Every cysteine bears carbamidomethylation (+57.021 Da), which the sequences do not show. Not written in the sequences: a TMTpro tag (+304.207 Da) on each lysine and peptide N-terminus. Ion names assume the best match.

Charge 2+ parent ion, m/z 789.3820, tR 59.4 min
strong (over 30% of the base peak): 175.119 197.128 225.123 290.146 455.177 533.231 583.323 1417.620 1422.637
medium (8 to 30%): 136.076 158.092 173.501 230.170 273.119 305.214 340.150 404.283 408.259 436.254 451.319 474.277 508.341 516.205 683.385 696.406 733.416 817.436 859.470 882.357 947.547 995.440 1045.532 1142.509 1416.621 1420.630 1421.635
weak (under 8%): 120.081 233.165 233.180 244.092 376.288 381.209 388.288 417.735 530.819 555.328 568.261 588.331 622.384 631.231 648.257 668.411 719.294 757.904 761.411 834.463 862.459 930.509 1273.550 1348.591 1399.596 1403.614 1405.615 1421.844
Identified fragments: y1 +R at 175.119, y2 +D at 290.146, y4 +NE at 533.231, y5 +D at 648.257, y6 +A at 719.294, y7 +Y at 882.357, y8 +L at 995.440, y9 +F at 1142.509, b1 +M at 436.254, b2 +F at 583.323, b3 +L at 696.406, b4 +Y at 859.470, b5 +A at 930.509, b6 +D at 1045.532, y1-NH3 at 158.092, y2-NH3 at 273.119, y4-NH3 at 516.205, y5-NH3 at 631.231, a1 at 408.259, a2 at 555.328, a3 at 668.411, internal NE at 244.092, immonium F at 120.081, immonium Y at 136.076, cleaved tag at 305.214
Candidate sequences:
1) MFLYADNEDR | very strong, 99%
Modified residues: only the fixed ones | Elemental formula: C63[13C]7H105N15[15N]2O22S | Calculated monoisotopic mass: 1576.7516 Da | Error: -1.4 ppm | Cleavages seen: 8 of 9 | Species: Rattus norvegicus | Precursor neutral mass: 1576.749 Da | Stretches of unproven order: N7-E8

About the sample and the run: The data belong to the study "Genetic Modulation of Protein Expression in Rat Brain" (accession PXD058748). Sample: Rattus norvegicus. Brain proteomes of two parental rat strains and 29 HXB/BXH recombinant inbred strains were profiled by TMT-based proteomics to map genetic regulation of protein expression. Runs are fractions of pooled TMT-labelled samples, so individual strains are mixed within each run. Sample details: material: whole brain. The digesting enzyme was trypsin. Acquisition: HCD on Orbitrap Fusion.